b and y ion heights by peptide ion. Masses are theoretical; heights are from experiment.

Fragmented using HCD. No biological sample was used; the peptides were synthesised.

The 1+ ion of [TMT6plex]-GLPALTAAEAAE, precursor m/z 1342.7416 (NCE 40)
400.276 100 <b2>
287.192 93 <b1>
568.366 57 <b4>
681.450 24 <b5>
782.497 16 <b6>
497.328 15 <b3>
853.534 9 <b7>
924.572 5 <b8>
1053.614 3 <b9>
148.060 2 <y1>

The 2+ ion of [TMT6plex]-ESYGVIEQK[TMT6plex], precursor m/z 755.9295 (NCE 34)
359.213 100 <b1>
376.276 72 <y1>
504.334 66 <y2>
765.398 56 <b5>
446.245 54 <b2>
633.377 47 <y3>
746.461 40 <y4>
666.330 39 <b4>
609.308 26 <b3>
878.482 25 <b6>
902.551 25 <y6>
1007.525 22 <b7>
1152.646 17 <y8>
1065.614 11 <y7>
1135.583 9 <b8>
845.529 8 <y5>

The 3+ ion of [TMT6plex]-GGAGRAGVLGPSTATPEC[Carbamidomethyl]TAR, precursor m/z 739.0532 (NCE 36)
741.915 100 <b15++>
733.330 57 <y6>
1247.568 49 <y12>
691.391 45 <b14++>
175.119 44 <y1>
854.963 41 <b17++>
507.234 32 <y4>
1190.547 32 <y11>
905.415 30 <y8>
655.873 25 <b13++>
513.306 23 <b10++>
834.377 23 <y7>
1006.462 19 <y9>
1021.020 19 <b20++>
1093.494 19 <y10>
1360.653 16 <y13>
605.349 15 <b12++>
484.796 14 <b9++>
985.502 12 <b19++>
934.978 10 <b18++>
428.254 9 <b8++>
314.690 8 <b5++>
1025.605 8 <b10>
246.156 7 <y2>
347.204 6 <y3>
415.250 6 <b3>
964.984 6 <y20++>
968.584 6 <b9>
287.192 5 <b1>
367.169 5 <y6++>
378.719 5 <b7++>
472.272 5 <b4>
595.777 5 <y11++>
561.833 4 <b11++>
1516.742 4 <y15>
344.213 3 <b2>
417.692 3 <y7++>
636.277 3 <y5>

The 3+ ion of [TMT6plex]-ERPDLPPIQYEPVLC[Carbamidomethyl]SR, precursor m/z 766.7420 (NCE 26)
364.200 100 <b4++>
638.367 75 <b9++>
731.387 75 <y6>
784.420 75 <b11++>
420.742 25 <b5++>
469.269 25 <b6++>
574.337 25 <b8++>
719.898 25 <b10++>
729.874 25 <y12++>
1023.493 25 <y8>

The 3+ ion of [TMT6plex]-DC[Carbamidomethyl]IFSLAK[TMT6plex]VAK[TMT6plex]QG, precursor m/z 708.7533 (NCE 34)
632.393 100 <y4>
345.197 98 <b1>
697.399 84 <b8++>
731.461 54 <y5>
505.228 52 <b2>
753.974 52 <y10++>
561.356 48 <y3>
618.312 48 <b3>
544.863 46 <y6++>
580.382 46 <y7++>
746.934 46 <b9++>
890.531 36 <y12++>
765.380 34 <b4>
852.412 34 <b5>
636.924 30 <y8++>
680.440 30 <y9++>
782.452 24 <b10++>
810.516 22 <y11++>
965.496 22 <b6>
1036.533 16 <b7>
1159.756 16 <y7>

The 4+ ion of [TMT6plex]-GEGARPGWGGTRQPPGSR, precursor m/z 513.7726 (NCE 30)
513.278 100 <y5>
676.845 66 <y13++>
350.701 39 <b5++>
471.251 38 <b12+++>
546.288 28 <b14+++>
416.225 22 <y4>
626.657 21 <b17+++>
628.323 21 <b11++>
506.768 15 <y10++>
451.565 14 <y13+++>
641.337 13 <y6>
175.119 12 <y1>
597.646 12 <b16+++>
257.143 9 <y5++>
577.799 9 <b10++>
473.256 8 <b3>
544.293 8 <b4>
706.373 7 <b12++>
549.288 5 <b9++>
599.807 5 <y11++>
478.257 3 <y9++>
520.777 3 <b8++>
319.172 2 <y3>
427.738 2 <b7++>
589.300 2 <y17+++>
287.192 1 <b1>
503.599 1 <y14+++>
527.278 1 <y15+++>

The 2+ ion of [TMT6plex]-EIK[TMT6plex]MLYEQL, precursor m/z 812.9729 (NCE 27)
747.426 100 <b8++>
683.396 69 <b7++>
618.875 34 <b6++>
537.343 31 <b5++>
359.213 11 <b1>
260.160 9 <y2>
480.801 8 <b4++>
1073.679 7 <b5>
472.297 6 <b2>
829.555 5 <b3>
1153.649 5 <y7>
1236.743 5 <b6>
389.203 3 <y3>
552.266 3 <y4>
960.595 3 <b4>
1266.733 3 <y8>
796.391 2 <y6>

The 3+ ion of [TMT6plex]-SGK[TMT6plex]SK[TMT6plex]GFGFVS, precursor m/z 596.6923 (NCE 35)
792.479 100 <b9++>
718.945 64 <b8++>
736.437 36 <y10++>
205.118 29 <y2>
317.202 29 <b1>
690.434 29 <b7++>
366.244 21 <b3++>
616.900 21 <b6++>
106.050 14 <y1>
409.760 14 <b4++>
588.389 14 <b5++>
707.927 14 <y9++>
374.224 7 <b2>
842.013 7 <b10++>
1057.588 7 <y8>

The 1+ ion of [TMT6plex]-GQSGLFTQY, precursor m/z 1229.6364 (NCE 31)
672.388 100 <b5>
819.456 90 <b6>
559.304 55 <b4>
920.504 54 <b7>
1048.562 47 <b8>
415.250 30 <b2>
502.282 24 <b3>
287.192 10 <b1>
310.140 1 <y2>
411.187 1 <y3>

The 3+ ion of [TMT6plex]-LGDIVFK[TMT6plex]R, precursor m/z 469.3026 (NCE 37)
515.303 100 <b3>
446.303 78 <y5++>
628.387 34 <b4>
175.119 25 <y1>
616.394 23 <b7++>
727.455 14 <b5>
532.327 13 <y7++>
343.254 6 <b1>
874.524 5 <b6>
1063.646 5 <y7>
400.276 4 <b2>
679.445 4 <y3>
389.760 3 <y4++>
778.514 3 <y4>
266.692 2 <y2++>
340.226 2 <y3++>
503.816 2 <y6++>

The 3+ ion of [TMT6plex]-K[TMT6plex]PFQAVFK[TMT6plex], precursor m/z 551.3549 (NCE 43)
480.308 100 <b4++>
523.344 94 <y2>
376.276 68 <y1>
515.826 57 <b5++>
587.428 47 <b1>
294.218 37 <b1++>
416.278 35 <b3++>
622.413 32 <y3>
693.450 32 <y4>
1065.629 20 <y7>
565.360 12 <b6++>
821.508 10 <y5>
342.744 8 <b2++>
959.608 8 <b4>
1030.645 7 <b5>
831.549 4 <b3>
968.577 4 <y6>
638.895 2 <b7++>
1129.713 1 <b6>

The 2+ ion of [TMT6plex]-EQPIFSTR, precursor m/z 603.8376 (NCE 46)
487.271 100 <b2>
359.213 53 <b1>
175.119 45 <y1>
584.324 18 <b3>
697.408 15 <b4>
720.404 13 <y6>
276.167 9 <y2>
510.267 9 <y4>
363.199 8 <y3>
848.462 6 <y7>
623.351 3 <y5>
844.477 2 <b5>